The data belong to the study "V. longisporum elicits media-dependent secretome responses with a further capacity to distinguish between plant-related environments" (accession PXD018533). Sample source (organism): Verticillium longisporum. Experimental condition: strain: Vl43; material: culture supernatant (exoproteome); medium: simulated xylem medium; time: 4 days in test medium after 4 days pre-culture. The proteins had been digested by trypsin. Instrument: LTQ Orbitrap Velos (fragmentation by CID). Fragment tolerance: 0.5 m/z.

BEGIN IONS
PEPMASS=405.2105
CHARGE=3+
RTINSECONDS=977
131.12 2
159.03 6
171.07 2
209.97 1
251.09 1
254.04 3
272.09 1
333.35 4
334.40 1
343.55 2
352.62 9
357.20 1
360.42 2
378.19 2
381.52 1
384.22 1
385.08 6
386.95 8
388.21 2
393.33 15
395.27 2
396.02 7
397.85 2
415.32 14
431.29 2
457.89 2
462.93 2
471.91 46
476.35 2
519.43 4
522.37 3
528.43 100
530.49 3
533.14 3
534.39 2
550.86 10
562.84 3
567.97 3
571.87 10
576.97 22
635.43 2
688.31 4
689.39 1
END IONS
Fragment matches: 386.95 -> y7^2+; 415.32 -> y8^2+; 471.91 -> y9^2+; 528.43 -> y10^2+; 352.62 -> y10^3+; 571.87 -> y11^2+; 159.03 -> b2; 385.08 -> b4; 519.43 -> y10-H2O^2+; 562.84 -> y11-H2O^2+; 254.04 -> b3-H2O
Peptide: ASLIGHTDSNAK
How sure: confident
Precursor error: -0.2 ppm
Intensity explained: 66%
Cleavages seen: 5 of 11
Observed mass: 1212.610 Da
Residues whose order the peaks leave open: H6-K12